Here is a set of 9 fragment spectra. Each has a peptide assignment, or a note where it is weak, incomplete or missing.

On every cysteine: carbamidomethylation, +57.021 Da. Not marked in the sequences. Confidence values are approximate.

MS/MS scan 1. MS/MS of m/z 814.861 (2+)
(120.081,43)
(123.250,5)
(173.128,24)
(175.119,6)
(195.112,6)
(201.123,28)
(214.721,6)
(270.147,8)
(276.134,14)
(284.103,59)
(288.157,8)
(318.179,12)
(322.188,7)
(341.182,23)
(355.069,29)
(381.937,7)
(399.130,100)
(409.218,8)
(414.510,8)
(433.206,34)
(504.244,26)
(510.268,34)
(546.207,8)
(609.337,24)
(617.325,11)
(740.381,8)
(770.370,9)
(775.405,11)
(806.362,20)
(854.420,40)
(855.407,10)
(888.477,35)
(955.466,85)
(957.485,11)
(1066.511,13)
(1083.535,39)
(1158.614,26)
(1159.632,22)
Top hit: WN[-17.0265]DFQTNMVTSFR
Confidence: 70%
Close rivals: none of these (confidence 30%)
Assigned peaks: 120.081 -> imm(F), 173.128 -> internal VT-28, 175.119 -> y1, 201.123 -> internal VT, 270.147 -> internal VTS-18, 276.134 -> internal FQ, 284.103 -> b2, 288.157 -> internal VTS, 322.188 -> y2, 399.130 -> b3, 409.218 -> y3, 510.268 -> y4, 546.207 -> b4, 609.337 -> y5, 740.381 -> y6, 806.362 -> prec-17(2+), 854.420 -> y7, 955.466 -> y8, 1066.511 -> y9-17, 1083.535 -> y9

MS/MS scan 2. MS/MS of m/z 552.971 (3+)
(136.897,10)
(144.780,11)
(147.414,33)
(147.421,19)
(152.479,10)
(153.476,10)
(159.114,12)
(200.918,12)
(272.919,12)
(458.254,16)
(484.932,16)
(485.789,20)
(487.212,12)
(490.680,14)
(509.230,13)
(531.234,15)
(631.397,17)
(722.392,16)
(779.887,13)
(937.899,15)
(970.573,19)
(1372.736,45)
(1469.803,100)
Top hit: VSPHQHPELQSLRK selected as M+1
Confidence: 80%
Close rivals: none of these (confidence 20%)
Assigned peaks: 159.114 -> a2, 458.254 -> y11(3+), 485.789 -> y8(2+), 631.397 -> y5, 970.573 -> y8, 1469.803 -> y12

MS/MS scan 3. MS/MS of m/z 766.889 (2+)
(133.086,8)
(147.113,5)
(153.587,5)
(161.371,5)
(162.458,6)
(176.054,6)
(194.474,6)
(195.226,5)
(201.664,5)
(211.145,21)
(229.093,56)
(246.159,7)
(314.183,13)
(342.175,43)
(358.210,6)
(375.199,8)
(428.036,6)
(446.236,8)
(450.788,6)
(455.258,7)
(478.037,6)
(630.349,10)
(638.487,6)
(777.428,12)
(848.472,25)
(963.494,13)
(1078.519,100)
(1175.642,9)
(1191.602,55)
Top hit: [+43.0058]-ANLLDDAFALAEAR
Confidence: 85%
Close rivals: none of these (confidence 15%)
Assigned peaks: 229.093 -> b2, 246.159 -> y2, 314.183 -> a3, 342.175 -> b3, 375.199 -> y3, 446.236 -> y4, 455.258 -> b4, 630.349 -> y6, 777.428 -> y7, 848.472 -> y8, 963.494 -> y9, 1078.519 -> y10, 1191.602 -> y11

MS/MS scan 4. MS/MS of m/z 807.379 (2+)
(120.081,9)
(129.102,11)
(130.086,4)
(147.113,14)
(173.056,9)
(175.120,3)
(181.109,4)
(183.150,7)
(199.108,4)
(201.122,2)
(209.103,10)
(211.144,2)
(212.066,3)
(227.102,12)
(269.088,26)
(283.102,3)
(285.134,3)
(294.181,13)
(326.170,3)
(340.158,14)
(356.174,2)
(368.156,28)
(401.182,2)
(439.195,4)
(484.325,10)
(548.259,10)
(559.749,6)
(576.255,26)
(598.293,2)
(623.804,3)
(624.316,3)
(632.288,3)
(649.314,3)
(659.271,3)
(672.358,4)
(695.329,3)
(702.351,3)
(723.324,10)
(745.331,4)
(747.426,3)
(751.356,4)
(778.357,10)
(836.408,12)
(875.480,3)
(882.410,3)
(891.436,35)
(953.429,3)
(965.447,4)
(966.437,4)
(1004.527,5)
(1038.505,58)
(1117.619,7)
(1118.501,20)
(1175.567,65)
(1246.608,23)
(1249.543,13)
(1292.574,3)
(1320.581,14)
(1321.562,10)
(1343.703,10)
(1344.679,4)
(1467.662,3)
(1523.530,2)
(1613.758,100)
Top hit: N[-17.0265]NGVAHFLEH[+15.9949]MAFK
Confidence: 60%
Close rivals: N[-17.0265]NGVAHFLEHM[+15.9949]AFK (confidence 5%); NN[-17.0265]GVAHFLEHM[+15.9949]AFK (confidence 5%); none of these (confidence 30%)
The doubt is over which residue is modified.
Assigned peaks for the leading candidate: 120.081 -> imm(F), 129.102 -> y1-18, 130.086 -> y1-17, 147.113 -> y1, 181.109 -> internal AH-28, 209.103 -> internal AH, 212.066 -> b2, 269.088 -> b3, 283.102 -> internal EH[+15.9949], 285.134 -> internal HF, 294.181 -> y2, 356.174 -> internal AHF, 368.156 -> b4, 439.195 -> b5, 548.259 -> a6, 559.749 -> b10(2+), 576.255 -> b6, 623.804 -> y10(2+), 632.288 -> y5-17, 649.314 -> y5, 695.329 -> a7, 723.324 -> b7, 778.357 -> y6, 836.408 -> b8, 891.436 -> y7, 965.447 -> b9, 1038.505 -> y8, 1118.501 -> b10, 1175.567 -> y9, 1246.608 -> y10, 1249.543 -> b11, 1320.581 -> b12, 1467.662 -> b13, 1613.758 -> prec

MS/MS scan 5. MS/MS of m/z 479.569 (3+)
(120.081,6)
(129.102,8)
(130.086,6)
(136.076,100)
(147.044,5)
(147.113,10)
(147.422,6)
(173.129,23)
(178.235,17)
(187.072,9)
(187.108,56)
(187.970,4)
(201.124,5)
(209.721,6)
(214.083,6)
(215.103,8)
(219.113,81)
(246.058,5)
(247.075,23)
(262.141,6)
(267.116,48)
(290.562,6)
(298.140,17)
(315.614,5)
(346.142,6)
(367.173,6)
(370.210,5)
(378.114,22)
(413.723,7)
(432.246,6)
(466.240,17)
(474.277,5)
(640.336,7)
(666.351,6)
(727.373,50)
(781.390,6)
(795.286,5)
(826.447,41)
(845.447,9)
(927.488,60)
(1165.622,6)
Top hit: YMDVTVSAHAVDK selected as M+1
Confidence: 99%
Assigned peaks: 129.102 -> y1-18, 130.086 -> y1-17, 136.076 -> imm(Y), 147.113 -> y1, 173.129 -> internal VT-28, 187.108 -> internal VS, 201.124 -> internal VT, 215.103 -> internal DV, 247.075 -> internal MD, 262.141 -> y2, 267.116 -> a2, 346.142 -> internal MDV, 367.173 -> internal SAHA, 413.723 -> y8(2+), 432.246 -> y4, 640.336 -> y6, 727.373 -> y7, 826.447 -> y8, 927.488 -> y9

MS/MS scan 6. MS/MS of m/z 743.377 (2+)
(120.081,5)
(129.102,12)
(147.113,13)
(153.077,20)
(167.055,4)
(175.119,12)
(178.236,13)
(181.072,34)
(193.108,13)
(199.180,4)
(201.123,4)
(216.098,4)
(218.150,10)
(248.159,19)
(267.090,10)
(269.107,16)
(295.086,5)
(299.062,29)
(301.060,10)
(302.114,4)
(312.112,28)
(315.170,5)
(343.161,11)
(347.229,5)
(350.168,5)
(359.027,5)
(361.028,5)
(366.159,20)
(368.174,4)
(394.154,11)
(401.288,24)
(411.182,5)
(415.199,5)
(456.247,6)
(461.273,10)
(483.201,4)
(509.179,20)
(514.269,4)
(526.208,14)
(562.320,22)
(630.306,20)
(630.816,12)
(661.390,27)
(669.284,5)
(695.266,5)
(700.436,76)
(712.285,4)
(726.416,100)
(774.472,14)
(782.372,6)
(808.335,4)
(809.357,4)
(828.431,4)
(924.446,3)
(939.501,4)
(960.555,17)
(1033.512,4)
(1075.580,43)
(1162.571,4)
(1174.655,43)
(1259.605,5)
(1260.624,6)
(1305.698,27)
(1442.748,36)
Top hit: [+43.0058]-HMVDWIVTNVTK
Confidence: 90%
Assigned peaks: 129.102 -> y1-18, 147.113 -> y1, 153.077 -> a1, 181.072 -> b1, 248.159 -> y2, 312.112 -> b2, 347.229 -> y3, 411.182 -> b3, 415.199 -> internal DWI, 461.273 -> y4, 514.269 -> internal VDWI, 526.208 -> b4, 562.320 -> y5, 661.390 -> y6, 712.285 -> b5, 774.472 -> y7, 924.446 -> b7, 960.555 -> y8, 1075.580 -> y9, 1174.655 -> y10, 1305.698 -> y11

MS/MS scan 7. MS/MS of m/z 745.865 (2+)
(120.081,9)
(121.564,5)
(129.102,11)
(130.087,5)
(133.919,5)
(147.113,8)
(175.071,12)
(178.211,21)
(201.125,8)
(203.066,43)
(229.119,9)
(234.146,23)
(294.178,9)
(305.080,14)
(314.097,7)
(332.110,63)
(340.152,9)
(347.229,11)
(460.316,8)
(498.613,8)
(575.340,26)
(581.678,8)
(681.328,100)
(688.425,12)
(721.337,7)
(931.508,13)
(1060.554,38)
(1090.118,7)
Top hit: SDEVEDQLN[+0.9840]LLSK
Confidence: 99%
Assigned peaks: 129.102 -> y1-18, 130.087 -> y1-17, 147.113 -> y1, 175.071 -> a2, 201.125 -> internal LS, 203.066 -> b2, 229.119 -> internal EV, 234.146 -> y2, 314.097 -> b3-18, 332.110 -> b3, 347.229 -> y3, 460.316 -> y4, 575.340 -> y5, 688.425 -> y6, 931.508 -> y8, 1060.554 -> y9

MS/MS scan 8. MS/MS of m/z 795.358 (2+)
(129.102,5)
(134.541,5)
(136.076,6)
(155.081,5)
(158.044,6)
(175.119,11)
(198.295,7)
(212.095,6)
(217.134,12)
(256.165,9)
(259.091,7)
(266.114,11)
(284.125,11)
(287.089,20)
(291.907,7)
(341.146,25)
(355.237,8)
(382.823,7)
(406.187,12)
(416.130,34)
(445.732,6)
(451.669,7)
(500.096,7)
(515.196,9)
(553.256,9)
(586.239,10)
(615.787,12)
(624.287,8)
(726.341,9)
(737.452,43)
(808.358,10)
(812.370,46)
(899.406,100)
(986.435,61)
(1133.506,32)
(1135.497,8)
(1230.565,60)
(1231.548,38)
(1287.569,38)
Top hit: AETGPFSSSTAFCAR selected as M+1
Confidence: 99%
Assigned peaks: 155.081 -> internal GP, 175.119 -> y1, 284.125 -> b3-18, 341.146 -> b4-18, 406.187 -> y3, 553.256 -> y4, 615.787 -> y11(2+), 624.287 -> y5, 812.370 -> y7, 899.406 -> y8, 986.435 -> y9, 1133.506 -> y10, 1230.565 -> y11, 1287.569 -> y12

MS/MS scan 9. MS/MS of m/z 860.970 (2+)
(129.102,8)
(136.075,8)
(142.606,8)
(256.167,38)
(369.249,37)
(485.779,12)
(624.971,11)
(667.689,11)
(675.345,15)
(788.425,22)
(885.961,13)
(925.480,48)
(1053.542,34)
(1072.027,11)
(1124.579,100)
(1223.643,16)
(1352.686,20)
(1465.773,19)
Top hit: unknown

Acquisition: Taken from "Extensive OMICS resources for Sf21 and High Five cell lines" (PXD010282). The study covers Spodoptera frugiperda and Trichoplusia ni. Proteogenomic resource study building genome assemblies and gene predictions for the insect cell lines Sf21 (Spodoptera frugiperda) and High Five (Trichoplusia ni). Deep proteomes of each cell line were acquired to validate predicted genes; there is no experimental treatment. Digestion: trypsin. Fragment peaks have been charge-reduced to 1+ wherever their charge could be determined.